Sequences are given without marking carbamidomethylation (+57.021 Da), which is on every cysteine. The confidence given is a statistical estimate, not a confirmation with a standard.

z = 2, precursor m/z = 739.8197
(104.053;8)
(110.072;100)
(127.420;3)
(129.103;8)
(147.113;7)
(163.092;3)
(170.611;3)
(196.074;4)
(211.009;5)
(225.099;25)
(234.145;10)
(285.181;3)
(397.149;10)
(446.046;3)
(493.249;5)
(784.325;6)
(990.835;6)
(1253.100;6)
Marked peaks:
147.11 y1
234.15 y2
493.25 y5
225.10 b2
397.15 b4
129.10 y1-H2O
104.05 immonium M
110.07 immonium H
Call: HSGDFGADAQGAMSK
Assignment confidence: 0.90
Other candidates: nothing close
Calculated mass: 1477.6256 Da | Intensity explained: 80% | From protein: Myoglobin (Mb, P04247) | Residues: 120-134 | Protein's organism: Mus musculus | Observed mass: 1477.625 Da | Order not shown by the fragments: H1-S2, G3-D4, F5-Q10, G11-M13

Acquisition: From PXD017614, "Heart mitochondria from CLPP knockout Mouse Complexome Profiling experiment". The sample is from Mus musculus. Sample details: material: heart mitochondria; extract: digitonin, BN-PAGE gel slices. Proteins were digested with trypsin. The instrument was Q Exactive. Charge deconvolution was applied to those fragments whose charge was readable.